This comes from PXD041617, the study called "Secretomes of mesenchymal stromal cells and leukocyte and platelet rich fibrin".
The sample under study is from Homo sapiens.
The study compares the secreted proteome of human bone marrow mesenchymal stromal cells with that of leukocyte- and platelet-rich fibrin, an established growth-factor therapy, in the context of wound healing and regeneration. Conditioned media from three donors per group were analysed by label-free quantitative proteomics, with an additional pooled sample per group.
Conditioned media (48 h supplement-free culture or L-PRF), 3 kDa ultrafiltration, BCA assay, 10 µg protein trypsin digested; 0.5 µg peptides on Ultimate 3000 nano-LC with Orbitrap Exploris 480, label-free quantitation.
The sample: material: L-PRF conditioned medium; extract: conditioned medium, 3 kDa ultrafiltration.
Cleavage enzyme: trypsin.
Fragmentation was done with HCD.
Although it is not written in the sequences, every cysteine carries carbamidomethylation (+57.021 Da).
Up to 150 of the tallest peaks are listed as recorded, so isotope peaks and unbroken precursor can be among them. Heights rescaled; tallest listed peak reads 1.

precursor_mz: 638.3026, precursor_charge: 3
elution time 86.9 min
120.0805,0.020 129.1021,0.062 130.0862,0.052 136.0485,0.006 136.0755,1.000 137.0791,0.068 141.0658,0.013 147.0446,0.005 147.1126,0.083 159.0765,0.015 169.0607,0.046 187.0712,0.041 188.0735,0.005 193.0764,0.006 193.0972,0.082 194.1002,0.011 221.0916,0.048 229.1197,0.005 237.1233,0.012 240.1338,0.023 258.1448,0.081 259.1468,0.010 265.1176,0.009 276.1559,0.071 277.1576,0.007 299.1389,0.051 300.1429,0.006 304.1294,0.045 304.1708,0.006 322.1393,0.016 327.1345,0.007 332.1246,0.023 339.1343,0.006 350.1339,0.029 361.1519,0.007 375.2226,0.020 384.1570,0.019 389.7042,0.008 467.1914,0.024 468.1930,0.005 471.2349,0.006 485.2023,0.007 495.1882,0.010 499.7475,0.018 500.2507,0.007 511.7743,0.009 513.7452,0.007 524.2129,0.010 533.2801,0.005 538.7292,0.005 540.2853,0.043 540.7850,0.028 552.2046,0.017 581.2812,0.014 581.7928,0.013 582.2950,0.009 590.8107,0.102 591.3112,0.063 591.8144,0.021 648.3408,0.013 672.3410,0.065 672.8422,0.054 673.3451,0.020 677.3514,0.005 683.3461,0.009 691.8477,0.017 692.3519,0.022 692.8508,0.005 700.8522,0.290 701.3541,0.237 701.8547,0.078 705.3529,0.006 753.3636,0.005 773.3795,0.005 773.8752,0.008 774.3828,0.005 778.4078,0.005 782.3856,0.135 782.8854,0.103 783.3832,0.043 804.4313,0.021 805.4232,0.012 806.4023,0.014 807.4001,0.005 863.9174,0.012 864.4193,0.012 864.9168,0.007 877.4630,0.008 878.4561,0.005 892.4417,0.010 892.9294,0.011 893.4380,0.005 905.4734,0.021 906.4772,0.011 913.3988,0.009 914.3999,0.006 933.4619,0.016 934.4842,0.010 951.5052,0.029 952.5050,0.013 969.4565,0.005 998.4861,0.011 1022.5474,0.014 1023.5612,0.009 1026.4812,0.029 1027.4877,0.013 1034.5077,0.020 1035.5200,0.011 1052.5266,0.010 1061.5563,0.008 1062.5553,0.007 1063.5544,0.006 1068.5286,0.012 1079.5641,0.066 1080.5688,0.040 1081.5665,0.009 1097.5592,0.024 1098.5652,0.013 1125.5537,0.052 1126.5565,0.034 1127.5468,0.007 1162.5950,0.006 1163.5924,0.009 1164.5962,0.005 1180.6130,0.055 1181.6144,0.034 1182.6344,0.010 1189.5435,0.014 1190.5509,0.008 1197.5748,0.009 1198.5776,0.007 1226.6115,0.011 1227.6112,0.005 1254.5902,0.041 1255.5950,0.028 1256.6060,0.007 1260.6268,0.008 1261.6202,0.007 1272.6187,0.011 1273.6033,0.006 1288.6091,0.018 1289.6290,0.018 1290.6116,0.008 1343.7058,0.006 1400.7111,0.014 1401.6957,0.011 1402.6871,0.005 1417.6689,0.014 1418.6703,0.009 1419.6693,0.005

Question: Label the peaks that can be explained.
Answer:
- 120.0805: immonium F
- 129.1021: y1-H2O
- 130.0862: y1-NH3
- 136.0755: immonium Y
- 137.0791: immonium Y isotope
- 147.1126: y1
- 159.0765: a2
- 169.0607: b2-H2O
- 187.0712: b2
- 188.0735: b2 isotope
- 193.0972: int GY-CO
- 194.1002: int GY-CO isotope
- 221.0916: int GY
- 229.1197: int VE
- 237.1233: int YT-CO
- 258.1448: y2-H2O
- 259.1468: y2-H2O isotope
- 265.1176: int YT
- 276.1559: y2
- 277.1576: y2 isotope
- 299.1389: int YY-CO
- 300.1429: int YY-CO isotope
- 322.1393: a3
- 327.1345: int YY
- 332.1246: b3-H2O
- 350.1339: b3
- 375.2226: y3
- 384.1570: int GYY
- 485.2023: int YGYT
- 495.1882: b4-H2O
- 511.7743: y8 2+
- 540.2853: y9 2+
- 540.7850: y9 2+ isotope
- 552.2046: b5-H2O
- 590.8107: y10 2+
- 591.3112: y10 2+ isotope
- 591.8144: y10 2+ 2nd isotope
- 648.3408: y5
- 672.3410: y11 2+
- 672.8422: y11 2+ isotope
- 673.3451: y11 2+ 2nd isotope
- 691.8477: y12-H2O 2+
- 692.3519: y12-H2O 2+ isotope
- 692.8508: y12-H2O 2+ 2nd isotope
- 700.8522: y12 2+
- 701.3541: y12 2+ isotope
- 701.8547: y12 2+ 2nd isotope
- 773.3795: y13-H2O 2+
- 773.8752: y13-NH3 2+
- 774.3828: y13-NH3 2+ isotope
- 782.3856: y13 2+
- 782.8854: y13 2+ isotope
- 783.3832: y13 2+ 2nd isotope
- 804.4313: y6
- 863.9174: y14 2+
- 864.4193: y14 2+ isotope
- 864.9168: y14 2+ 2nd isotope
- 934.4842: y7-NH3
- 951.5052: y7
- 952.5050: y7 isotope
- 1022.5474: y8
- 1061.5563: y9-H2O
- 1062.5553: y9-H2O isotope
- 1063.5544: y9-H2O 2nd isotope
- 1079.5641: y9
- 1080.5688: y9 isotope
- 1081.5665: y9 2nd isotope
- 1162.5950: y10-H2O
- 1163.5924: y10-NH3
- 1164.5962: y10-NH3 isotope
- 1180.6130: y10
- 1181.6144: y10 isotope
- 1400.7111: y12

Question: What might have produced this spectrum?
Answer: EGYYGYTGAFRCLVEK
Assignment confidence: very high, 99%

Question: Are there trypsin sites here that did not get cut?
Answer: 1, on the C-terminal side of R11.